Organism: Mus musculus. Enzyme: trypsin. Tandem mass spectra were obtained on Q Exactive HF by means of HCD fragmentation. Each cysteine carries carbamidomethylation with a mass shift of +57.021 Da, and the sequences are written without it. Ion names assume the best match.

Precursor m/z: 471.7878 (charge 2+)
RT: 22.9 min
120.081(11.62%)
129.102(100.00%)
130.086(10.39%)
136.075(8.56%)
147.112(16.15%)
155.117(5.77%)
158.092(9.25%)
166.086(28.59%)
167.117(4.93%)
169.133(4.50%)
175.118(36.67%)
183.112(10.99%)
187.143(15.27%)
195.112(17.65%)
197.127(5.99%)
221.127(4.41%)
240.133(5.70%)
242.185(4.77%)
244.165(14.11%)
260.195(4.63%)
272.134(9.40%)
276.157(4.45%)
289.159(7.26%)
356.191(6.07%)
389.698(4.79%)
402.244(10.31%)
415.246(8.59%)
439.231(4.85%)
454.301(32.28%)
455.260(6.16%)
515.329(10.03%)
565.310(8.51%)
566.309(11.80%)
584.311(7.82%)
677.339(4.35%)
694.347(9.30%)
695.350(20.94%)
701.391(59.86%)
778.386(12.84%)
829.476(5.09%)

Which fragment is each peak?
158.09 y1-NH3
175.12 y1
242.19 b2
272.13 y2-NH3
289.16 y2
402.24 y3
415.25 y7 2+
515.33 y4
701.39 y6
829.48 y7

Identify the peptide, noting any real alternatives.
LKGEILNR
How sure: 99%

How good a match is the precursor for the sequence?
The theoretical value, m/z 471.7902, yields a relative error of -5.1 ppm.

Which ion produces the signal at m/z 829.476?
Peak at m/z 829.476, assigned y7: the last 7 residues (KGEILNR), charge 1+.